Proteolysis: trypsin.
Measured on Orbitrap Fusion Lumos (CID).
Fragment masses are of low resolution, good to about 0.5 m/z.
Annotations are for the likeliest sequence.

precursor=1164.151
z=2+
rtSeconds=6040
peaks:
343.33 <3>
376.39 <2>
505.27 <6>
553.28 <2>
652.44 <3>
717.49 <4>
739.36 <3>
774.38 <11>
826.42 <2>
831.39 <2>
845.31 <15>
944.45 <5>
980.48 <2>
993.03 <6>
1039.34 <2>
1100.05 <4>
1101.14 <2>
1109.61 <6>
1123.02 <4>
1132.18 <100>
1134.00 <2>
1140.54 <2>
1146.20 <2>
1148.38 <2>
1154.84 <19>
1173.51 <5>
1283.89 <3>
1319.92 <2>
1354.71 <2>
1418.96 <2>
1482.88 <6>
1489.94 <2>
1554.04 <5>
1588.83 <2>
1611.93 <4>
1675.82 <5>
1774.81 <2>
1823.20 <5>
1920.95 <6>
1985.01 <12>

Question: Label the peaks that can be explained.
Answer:
y9	1154.84
y6	845.31
y17	1985.01
y5	774.38
y2	505.27
b12	1482.88
y17^2	993.03
b16	1823.20
y14	1675.82
b9	1173.51
b13	1554.04
y4	717.49
b4	652.44
y10	1283.89
b5	739.36
b1	343.33
y11	1354.71
y13	1588.83
y1	376.39
y15	1774.81
b3	553.28
b6	826.42

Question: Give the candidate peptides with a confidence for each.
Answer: (+229.16)-IPIVSSM(+15.99)AEPLVAGPDEK(+229.16) - 0.99

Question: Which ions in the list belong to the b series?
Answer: b1, b3, b4, b5, b6, b9, b12, b13 and b16.

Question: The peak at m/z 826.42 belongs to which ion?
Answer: The peak at m/z 826.42 is assigned to b6, which represents the first 6 residues (IPIVSS), charge 1+.